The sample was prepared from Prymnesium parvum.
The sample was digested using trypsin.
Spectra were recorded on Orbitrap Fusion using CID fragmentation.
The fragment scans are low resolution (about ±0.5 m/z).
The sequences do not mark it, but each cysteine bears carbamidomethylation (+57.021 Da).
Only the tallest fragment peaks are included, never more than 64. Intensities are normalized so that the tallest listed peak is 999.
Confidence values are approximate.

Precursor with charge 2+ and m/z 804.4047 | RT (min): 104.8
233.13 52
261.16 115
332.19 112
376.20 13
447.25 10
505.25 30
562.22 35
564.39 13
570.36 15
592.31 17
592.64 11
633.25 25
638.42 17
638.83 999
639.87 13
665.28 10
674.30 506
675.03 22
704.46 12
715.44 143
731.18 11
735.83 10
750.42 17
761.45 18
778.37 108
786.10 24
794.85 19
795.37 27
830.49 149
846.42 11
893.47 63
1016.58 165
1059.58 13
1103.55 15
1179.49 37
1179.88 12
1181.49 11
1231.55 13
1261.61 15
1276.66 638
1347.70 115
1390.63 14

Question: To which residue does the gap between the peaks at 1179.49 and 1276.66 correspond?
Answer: The peaks are 97.17 apart, matching proline (P) with residue mass 97.05.

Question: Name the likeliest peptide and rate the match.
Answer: FLAPYWDPISAEAK
Conf.: 0.99
Competing matches: -

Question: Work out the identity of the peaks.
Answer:
a2 233.13
b2 261.16
b3 332.19
y5 505.25
b5 592.31
y11^2 638.83
y12^2 674.30
y7 715.44
b6 778.37
prec-18^2 795.37
y8 830.49
b7 893.47
y9 1016.58
b9 1103.55
y10 1179.49
b11 1261.61
y11 1276.66
y12 1347.70
b12 1390.63